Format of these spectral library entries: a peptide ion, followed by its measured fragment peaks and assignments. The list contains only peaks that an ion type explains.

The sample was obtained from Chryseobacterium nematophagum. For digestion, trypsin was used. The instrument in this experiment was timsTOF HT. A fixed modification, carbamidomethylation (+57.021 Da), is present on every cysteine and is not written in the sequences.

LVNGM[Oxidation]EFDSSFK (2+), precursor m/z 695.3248
1177.486; 100 [y10]
1063.442; 65 [y9]
1113.486; 54 [y10-CH4SO]
730.344; 48 [y6]
859.384; 44 [y7]
1389.638; 41 [precursor]
583.275; 29 [y5]
1276.553; 29 [y11]
999.438; 25 [y9-CH4SO]
1159.475; 22 [y10-H2O]
1006.422; 20 [y8]
468.245; 20 [y4]
589.248; 17 [y10++]
686.314; 15 [precursor-H2O++]
381.212; 12 [y3]
686.807; 10 [precursor-NH3++]
841.376; 9 [y7-H2O]
Certainty: 99%